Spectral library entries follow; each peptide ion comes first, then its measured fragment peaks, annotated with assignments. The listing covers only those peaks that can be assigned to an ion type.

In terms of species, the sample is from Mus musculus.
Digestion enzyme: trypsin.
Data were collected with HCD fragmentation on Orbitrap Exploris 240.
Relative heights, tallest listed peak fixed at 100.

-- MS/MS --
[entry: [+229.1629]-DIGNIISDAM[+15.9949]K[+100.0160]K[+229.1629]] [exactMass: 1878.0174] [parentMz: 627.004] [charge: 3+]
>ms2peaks
172.069 [2%] "internal-GN"
183.110 [2%] "internal-IS-H2O"
201.120 [5%] "internal-IS"
203.063 [1%] "internal-SD"
230.166 [22%] "whole tag"
274.099 [3%] "internal-SDA"
285.151 [1%] "internal-IGN"
317.199 [1%] "a(1)"
344.209 [3%] "y(3)-CH4SO++"
345.192 [6%] "b(1)"
376.208 [1%] "y(3)++"
376.270 [39%] "y(1)"
430.281 [2%] "a(2)"
458.274 [6%] "b(2)"
515.294 [11%] "b(3)"
586.368 [3%] "y(2)-H2O"
601.341 [10%] "a(4)"
604.377 [18%] "y(2)"
629.335 [100%] "b(4)"
687.412 [10%] "y(3)-CH4SO"
714.423 [21%] "a(5)"
742.417 [48%] "b(5)"
751.412 [5%] "y(3)"
758.448 [7%] "y(4)-CH4SO"
822.446 [3%] "y(4)"
855.504 [7%] "b(6)"
873.472 [3%] "y(5)-CH4SO"
937.471 [3%] "y(5)"
960.504 [14%] "y(6)-CH4SO"
1024.501 [5%] "y(6)"
1057.557 [4%] "b(8)"
1073.585 [3%] "y(7)-CH4SO"
Certainty: 90%

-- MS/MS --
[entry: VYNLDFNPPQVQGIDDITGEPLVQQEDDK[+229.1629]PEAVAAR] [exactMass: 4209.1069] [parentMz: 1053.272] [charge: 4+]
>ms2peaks
120.079 [13%] "imm F"
136.074 [38%] "imm Y"
143.116 [12%] "internal-GI-CO"
159.074 [8%] "internal-TG"
171.110 [7%] "internal-GI"
175.116 [21%] "y(1)"
183.146 [35%] "internal-PL-CO"
195.109 [7%] "internal-PP"
200.136 [19%] "internal-NL-CO"
201.120 [8%] "internal-LD-CO"
211.141 [37%] "internal-PL"
226.115 [31%] "internal-PQ"
227.099 [9%] "internal-EP"
228.131 [33%] "internal-NL"
229.115 [8%] "internal-LD"
230.166 [29%] "whole tag"
235.140 [28%] "a(2)"
263.135 [25%] "b(2)"
278.109 [20%] "internal-YN"
284.119 [10%] "internal-GEP"
288.114 [8%] "internal-TGE"
310.208 [13%] "internal-PLV"
317.188 [15%] "y(3)"
323.166 [51%] "internal-PPQ"
325.183 [13%] "internal-PQV"
343.156 [13%] "internal-NLD"
344.140 [8%] "internal-IDD"
377.140 [7%] "internal-DFN"
377.176 [39%] "b(3)"
401.160 [12%] "internal-GIDD"
422.233 [38%] "internal-PPQV"
438.263 [8%] "internal-PLVQ"
453.238 [9%] "internal-PQVQ"
462.263 [7%] "a(4)"
487.291 [27%] "y(5)"
490.258 [7%] "b(4)"
506.216 [10%] "internal-YNLD"
535.821 [80%] "y(8)++"
550.290 [43%] "internal-PPQVQ"
593.333 [25%] "y(9)++"
605.282 [17%] "b(5)"
607.310 [24%] "internal-PPQVQG"
650.846 [10%] "y(10)++"
713.381 [56%] "y(7)"
715.373 [8%] "y(11)++"
752.348 [7%] "b(6)"
779.394 [10%] "y(12)++"
834.911 [19%] "y(13)-NH3++"
835.414 [31%] "y(13)-NH3++ iso1"
843.421 [21%] "y(13)++"
843.924 [24%] "y(13)++ iso1"
849.363 [13%] "b(7)-NH3"
866.389 [22%] "b(7)"
892.955 [26%] "y(14)++"
949.496 [7%] "y(15)++"
989.516 [14%] "y(16)-NH3++"
998.022 [100%] "y(16)++"
1070.634 [76%] "y(8)"
1091.052 [24%] "y(18)++"
1091.554 [40%] "y(18)++ iso1"
1115.557 [9%] "y(29)+++"
1133.071 [9%] "y(19)-NH3++"
1141.575 [29%] "y(19)++"
1142.076 [52%] "y(19)++ iso1"
1185.659 [25%] "y(9)"
1255.638 [7%] "y(21)++"
1256.130 [12%] "y(21)++ iso1"
1283.663 [9%] "y(10)-NH3"
1300.680 [11%] "y(10)"
1313.145 [7%] "y(22)++"
1313.641 [14%] "y(22)++ iso1"
1429.728 [11%] "y(11)"
1540.767 [8%] "y(12)-NH3"
1557.780 [13%] "y(12)"
1668.806 [15%] "y(13)-NH3"
1685.840 [13%] "y(13)"
1686.836 [18%] "y(13) iso1"
1784.905 [8%] "y(14)"
1995.034 [7%] "y(16)"
1996.040 [13%] "y(16) iso1"
Certainty: 99%

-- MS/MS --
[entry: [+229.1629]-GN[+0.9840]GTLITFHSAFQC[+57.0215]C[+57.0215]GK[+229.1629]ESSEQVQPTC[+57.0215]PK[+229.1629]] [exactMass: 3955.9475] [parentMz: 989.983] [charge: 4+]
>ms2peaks
110.070 [74%] "imm H"
120.079 [33%] "imm F"
133.041 [6%] "imm C(cam)"
207.084 [5%] "internal-HS-H2O"
225.095 [7%] "internal-HS"
230.166 [36%] "whole tag"
285.129 [3%] "internal-FH"
287.187 [6%] "b(1)"
376.270 [21%] "y(1)"
402.212 [58%] "b(2)"
471.251 [5%] "y(6)-H2O++"
473.321 [94%] "y(2)"
560.278 [13%] "b(4)"
586.310 [21%] "b(9)++"
620.820 [17%] "b(10)-H2O++"
629.825 [24%] "b(10)++"
633.349 [28%] "y(3)"
645.367 [7%] "a(5)"
656.337 [19%] "b(5)-NH3"
665.342 [14%] "b(11)++"
673.361 [49%] "b(5)"
734.394 [15%] "y(4)"
738.876 [8%] "b(12)++"
758.448 [7%] "a(6)"
786.443 [31%] "b(6)"
802.906 [4%] "b(13)++"
803.407 [6%] "b(13)++ iso1"
813.434 [5%] "y(5)-H2O"
831.445 [100%] "y(5)"
869.478 [24%] "b(7)-H2O"
887.488 [34%] "b(7)"
924.432 [3%] "b(21)+++"
924.769 [8%] "b(21)+++ iso1"
941.489 [6%] "y(6)-H2O"
942.477 [22%] "y(6)-NH3"
959.503 [12%] "y(6)"
1006.559 [11%] "a(8)"
1016.544 [10%] "b(8)-H2O"
1034.555 [44%] "b(8)"
1058.568 [4%] "y(7)"
1171.615 [3%] "b(9)"
1172.618 [4%] "b(9) iso1"
1186.626 [3%] "y(8)"
Certainty: 99%